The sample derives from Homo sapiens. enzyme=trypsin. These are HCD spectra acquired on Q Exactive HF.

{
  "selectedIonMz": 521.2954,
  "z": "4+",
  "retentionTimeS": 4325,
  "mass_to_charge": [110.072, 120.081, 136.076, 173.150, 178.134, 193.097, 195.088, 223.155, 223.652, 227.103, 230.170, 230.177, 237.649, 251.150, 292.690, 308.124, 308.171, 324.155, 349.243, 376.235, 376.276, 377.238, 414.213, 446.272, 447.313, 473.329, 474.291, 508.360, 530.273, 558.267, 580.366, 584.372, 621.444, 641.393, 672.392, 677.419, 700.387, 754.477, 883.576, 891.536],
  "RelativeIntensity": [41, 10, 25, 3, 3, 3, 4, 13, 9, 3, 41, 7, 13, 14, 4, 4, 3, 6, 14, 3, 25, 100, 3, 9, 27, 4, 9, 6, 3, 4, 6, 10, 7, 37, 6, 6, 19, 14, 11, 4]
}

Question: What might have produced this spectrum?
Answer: (+229.16)-FPPEASGYLHIGHAK(+229.16)
How sure: 99%

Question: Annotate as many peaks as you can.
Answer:
110.072  imm(H)
120.081  imm(F)
136.076  imm(Y)
195.088  int. GH
223.155  int. LH-CO
227.103  int. PE
230.170  intact tag
251.150  int. LH
292.690  y(3)++
308.124  int. SGY
308.171  int. HIG
324.155  int. PPE
349.243  a(1)+
376.276  y(1)+
377.238  b(1)+
414.213  int. YLH
446.272  y(6)++
447.313  y(2)+
474.291  b(2)+
584.372  y(3)+
641.393  y(4)+
672.392  a(4)+
700.387  b(4)+
754.477  y(5)+
891.536  y(6)+

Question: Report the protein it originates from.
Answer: Bifunctional glutamate/proline--tRNA ligase (EPRS1, P07814), residues 202 to 216.

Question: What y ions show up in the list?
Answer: y1, y2, y3, y4, y5 and y6.

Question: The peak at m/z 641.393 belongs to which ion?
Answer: m/z 641.393 is y(4)+: the last 4 residues (GHAK), charge 1+.